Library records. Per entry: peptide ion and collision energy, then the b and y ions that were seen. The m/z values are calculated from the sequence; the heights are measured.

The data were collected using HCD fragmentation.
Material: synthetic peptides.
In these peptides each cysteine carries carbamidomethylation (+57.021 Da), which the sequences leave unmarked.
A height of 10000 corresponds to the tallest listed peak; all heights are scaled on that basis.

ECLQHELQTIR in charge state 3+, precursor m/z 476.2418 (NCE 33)
1024.55=409 = y8
896.49=3000 = y7
759.44=5283 = y6
668.28=553 = b5
649.34=522 = y10^2
630.39=4438 = y5
569.32=906 = y9^2
517.31=5566 = y4
448.75=6089 = y7^2
389.25=4260 = y3
290.08=410 = b2
288.20=1860 = y2
175.12=10000 = y1

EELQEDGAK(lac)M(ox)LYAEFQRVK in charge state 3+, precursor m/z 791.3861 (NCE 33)
1072.48=2230 = b9
872.36=5527 = b8
801.33=1844 = b7
744.30=2805 = b6
629.28=1163 = b5
536.74=1105 = b9^2
500.24=1155 = b4
259.09=4434 = b2
147.11=10000 = y1

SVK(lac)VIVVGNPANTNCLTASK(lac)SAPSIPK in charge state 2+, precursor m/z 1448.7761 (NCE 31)
1351.76=371 = b13
1057.59=1866 = y10
986.55=1041 = y9
968.58=299 = b9
899.52=652 = y8
854.53=529 = b8
813.42=2056 = b15^2
797.51=5288 = b7
699.40=1470 = y7
698.44=3884 = b6
676.38=1075 = b13^2
612.37=2371 = y6
599.38=5552 = b5
541.33=8838 = y5
486.29=10000 = b4
387.22=6636 = b3
357.25=691 = y3
244.17=6392 = y2
147.11=1750 = y1

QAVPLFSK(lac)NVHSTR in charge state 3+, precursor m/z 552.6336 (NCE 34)
1357.72=261 = y11
1260.67=1936 = y10
1147.59=10000 = y9
1000.52=8018 = y8
913.48=3354 = y7
741.39=228 = b13^2
728.90=661 = y12^2
713.37=5898 = y6
679.36=9434 = y11^2
630.84=3674 = y10^2
599.33=2610 = y5
574.30=9053 = y9^2
500.76=3540 = y8^2
500.26=7827 = y4
457.25=1345 = y7^2
363.20=5698 = y3
300.17=618 = y5^2
299.17=5576 = b3
276.17=1173 = y2
250.63=798 = y4^2
200.10=5986 = b2
175.12=2585 = y1

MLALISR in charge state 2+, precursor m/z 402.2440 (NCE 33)
672.44=3550 = y6
559.36=10000 = y5
542.34=235 = b5
488.32=1841 = y4
375.24=1036 = y3
316.17=257 = b3
280.18=74 = y5^2
245.13=948 = b2
244.66=125 = y4^2
175.12=2693 = y1

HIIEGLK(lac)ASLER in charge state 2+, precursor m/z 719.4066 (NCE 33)
1300.75=1913 = y11
1187.66=10000 = y10
1074.58=3250 = y9
945.54=2466 = y8
934.54=86 = b8
888.51=413 = y7
863.50=182 = b7
775.43=596 = y6
663.38=221 = b6
575.31=547 = y5
550.30=192 = b5
504.28=354 = y4
493.28=414 = b4
473.27=62 = y8^2
417.25=63 = y3
364.23=854 = b3
304.16=89 = y2
251.15=4734 = b2
175.12=1138 = y1

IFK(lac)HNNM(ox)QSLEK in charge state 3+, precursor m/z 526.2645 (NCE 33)
1116.51=2522 = y9
979.45=4729 = y8
751.37=2490 = y6
732.35=10000 = y11^2
658.82=6436 = y10^2
558.76=8188 = y9^2
476.27=3813 = y4
389.24=2480 = y3
276.16=5420 = y2
147.11=4670 = y1

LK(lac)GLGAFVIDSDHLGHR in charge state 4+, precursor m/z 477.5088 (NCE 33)
1049.51=715 = y9
936.43=4741 = y8
858.51=292 = b8
821.40=2338 = y7
759.44=1761 = b7
734.37=1136 = y6
648.33=194 = y11^2
619.34=3320 = y5
612.37=3523 = b6
574.79=2416 = y10^2
541.33=857 = b5
525.26=10000 = y9^2
484.31=180 = b4
482.28=4729 = y4
468.72=9932 = y8^2
411.20=4504 = y7^2
371.23=1620 = b3
369.20=5928 = y3
367.69=867 = y6^2
314.21=1222 = b2
312.18=778 = y2
310.17=3201 = y5^2
175.12=3523 = y1

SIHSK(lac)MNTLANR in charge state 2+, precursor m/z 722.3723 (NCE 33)
1243.62=1460 = y10
1106.56=10000 = y9
1019.53=2520 = y8
819.41=3462 = y7
756.37=334 = b6
688.37=1272 = y6
622.31=6602 = y10^2
473.28=575 = y4
425.21=912 = b4
360.20=743 = y3
338.18=2854 = b3
201.12=450 = b2
175.12=1637 = y1

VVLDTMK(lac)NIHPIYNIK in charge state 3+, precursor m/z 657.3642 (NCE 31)
1442.78=84 = y11
1311.74=829 = y10
1111.63=1541 = y9
997.58=973 = y8
936.01=270 = y15^2
886.47=2457 = y14^2
884.50=3501 = y7
855.95=110 = b14^2
829.93=2913 = y13^2
772.42=3723 = y12^2
747.44=6426 = y6
721.89=2129 = y11^2
659.34=19 = b6
656.37=1937 = y10^2
650.39=630 = y5
612.33=472 = b10^2
556.32=473 = y9^2
537.30=1462 = y4
528.30=112 = b5
499.30=121 = y8^2
442.75=208 = y7^2
427.26=103 = b4
374.24=1549 = y3
312.23=376 = b3
260.20=2488 = y2
199.14=10000 = b2
147.11=3472 = y1

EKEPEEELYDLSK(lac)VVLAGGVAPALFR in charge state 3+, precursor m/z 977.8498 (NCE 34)
1761.84=132 = b14
1662.77=273 = b13
1462.66=836 = b12
1375.63=662 = b11
1269.77=538 = y13
1262.54=499 = b10
1170.70=2299 = y12
1147.52=223 = b9
1071.63=3560 = y11
984.45=478 = b8
958.55=6406 = y10
930.96=131 = b15^2
887.51=10000 = y9
881.43=203 = b14^2
871.37=389 = b7
831.89=254 = b13^2
830.49=2754 = y8
773.47=1022 = y7
742.33=377 = b6
674.40=2441 = y6
631.77=116 = b10^2
613.28=291 = b5
603.36=2330 = y5
506.31=78 = y4
484.24=103 = b4
435.27=129 = y3
387.19=514 = b3
322.19=254 = y2
258.14=215 = b2
175.12=891 = y1

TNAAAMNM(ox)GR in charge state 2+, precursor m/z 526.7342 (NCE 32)
951.41=77 = y9
837.37=2844 = y8
766.33=4001 = y7
695.30=6421 = y6
624.26=5195 = y5
560.25=2332 = b6
493.22=2141 = y4
379.18=551 = y3
358.17=1122 = b4
348.15=892 = y6^2
312.63=518 = y5^2
287.14=6284 = b3
232.14=670 = y2
216.10=10000 = b2
175.12=1884 = y1

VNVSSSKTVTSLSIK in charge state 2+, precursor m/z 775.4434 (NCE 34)
902.49=1492 = b9
803.43=4500 = b8
702.39=1379 = b14^2
702.38=1379 = b7
602.33=709 = b12^2
547.34=2285 = y5
460.31=997 = y4
347.23=6025 = y3
313.19=6870 = b3
214.12=10000 = b2
147.11=1306 = y1

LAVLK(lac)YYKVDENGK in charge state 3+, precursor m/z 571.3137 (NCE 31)
1428.74=183 = y11
1315.65=833 = y10
1115.54=4709 = y9
952.47=2402 = y8
799.92=6157 = y13^2
789.41=972 = y7
783.41=456 = b13^2
764.41=10000 = y12^2
760.46=90 = b6
714.87=7202 = y11^2
661.32=2156 = y6
658.33=7168 = y10^2
558.27=1151 = y9^2
447.22=1962 = y4
397.28=116 = b4
395.21=270 = y7^2
331.16=226 = y6^2
318.18=2188 = y3
284.20=1222 = b3
204.13=1247 = y2
185.13=9937 = b2
147.11=5254 = y1